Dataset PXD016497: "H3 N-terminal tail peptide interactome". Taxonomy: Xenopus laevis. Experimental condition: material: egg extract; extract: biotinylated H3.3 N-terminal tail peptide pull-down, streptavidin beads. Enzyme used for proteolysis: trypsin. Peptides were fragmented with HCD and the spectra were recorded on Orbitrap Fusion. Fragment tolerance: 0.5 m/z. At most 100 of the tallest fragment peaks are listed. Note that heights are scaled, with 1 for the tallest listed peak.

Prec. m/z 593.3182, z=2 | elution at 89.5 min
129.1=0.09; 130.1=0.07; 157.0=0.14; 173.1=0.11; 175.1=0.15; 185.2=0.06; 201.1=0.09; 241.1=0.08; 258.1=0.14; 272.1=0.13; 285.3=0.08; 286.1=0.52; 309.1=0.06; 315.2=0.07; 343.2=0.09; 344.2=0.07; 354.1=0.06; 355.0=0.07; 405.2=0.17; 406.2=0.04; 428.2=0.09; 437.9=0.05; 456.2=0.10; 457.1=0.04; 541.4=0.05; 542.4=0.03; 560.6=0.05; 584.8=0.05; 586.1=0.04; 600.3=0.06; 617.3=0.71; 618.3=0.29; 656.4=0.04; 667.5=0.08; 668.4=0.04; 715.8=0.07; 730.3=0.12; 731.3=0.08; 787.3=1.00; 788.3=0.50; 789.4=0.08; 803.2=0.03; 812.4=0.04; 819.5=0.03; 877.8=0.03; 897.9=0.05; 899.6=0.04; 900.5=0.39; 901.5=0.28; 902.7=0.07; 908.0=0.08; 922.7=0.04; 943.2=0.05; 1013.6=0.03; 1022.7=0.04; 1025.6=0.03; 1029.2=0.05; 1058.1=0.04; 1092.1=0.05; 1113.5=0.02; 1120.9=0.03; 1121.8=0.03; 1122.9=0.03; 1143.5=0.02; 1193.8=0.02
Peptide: DGLLGLPDMVR - secure
Calculated mass: 1184.6223 Da
Intensity explained: 67%
Bond coverage: 7 of 10
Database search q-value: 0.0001
Neutral mass: 1184.622 Da
Annotation:
y7	787.3
y5	617.3
b3	286.1
y7 M+1	788.3
y8	900.5
y5 M+1	618.3
y8 M+1	901.5
y3	405.2
y1	175.1
a3	258.1
y1-18	157.0
y6	730.3
b2	173.1
b5	456.2
a5	428.2
y5-17	600.3
a6	541.4
y3 M+1	406.2
b5 M+1	457.1
y9	1013.6